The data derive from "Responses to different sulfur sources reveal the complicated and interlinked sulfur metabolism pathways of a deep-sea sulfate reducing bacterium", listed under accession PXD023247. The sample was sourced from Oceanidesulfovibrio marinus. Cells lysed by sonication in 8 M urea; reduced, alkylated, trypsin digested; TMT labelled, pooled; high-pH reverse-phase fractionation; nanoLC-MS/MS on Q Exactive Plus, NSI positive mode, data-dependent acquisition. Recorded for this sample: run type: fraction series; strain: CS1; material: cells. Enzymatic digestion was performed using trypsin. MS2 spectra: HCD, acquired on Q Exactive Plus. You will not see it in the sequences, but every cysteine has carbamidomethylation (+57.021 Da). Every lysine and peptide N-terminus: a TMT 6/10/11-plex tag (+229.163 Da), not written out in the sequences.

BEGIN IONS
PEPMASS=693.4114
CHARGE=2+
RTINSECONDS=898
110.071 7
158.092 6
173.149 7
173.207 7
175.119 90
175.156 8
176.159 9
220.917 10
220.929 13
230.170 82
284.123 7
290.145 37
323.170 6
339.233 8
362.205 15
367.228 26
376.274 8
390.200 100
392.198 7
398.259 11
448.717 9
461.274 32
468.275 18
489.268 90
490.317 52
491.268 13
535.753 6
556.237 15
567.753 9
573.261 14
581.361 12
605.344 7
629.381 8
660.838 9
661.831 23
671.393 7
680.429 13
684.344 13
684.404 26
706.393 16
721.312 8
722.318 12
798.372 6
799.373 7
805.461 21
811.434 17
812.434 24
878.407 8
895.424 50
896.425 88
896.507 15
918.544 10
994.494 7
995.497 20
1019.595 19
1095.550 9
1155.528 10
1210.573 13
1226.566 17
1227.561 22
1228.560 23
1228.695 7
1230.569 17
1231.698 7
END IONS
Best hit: HTIVTN[+0.9840]GGK
Match confidence: secure
Formula: C55[13C]8H106N14[15N]2O18
Error: +0.2 ppm
Explained peaks: {"intact tag": 230.170, "y3": 490.317, "prec-H2O^2+": 684.404, "b1": 367.228, "y6": 805.461, "y8": 1019.595, "b2": 468.275, "y5": 706.393, "b6": 896.507, "b4": 680.429, "b3": 581.361, "y7": 918.544, "y1": 376.274, "a1": 339.233, "y4": 605.344, "H immonium": 110.071}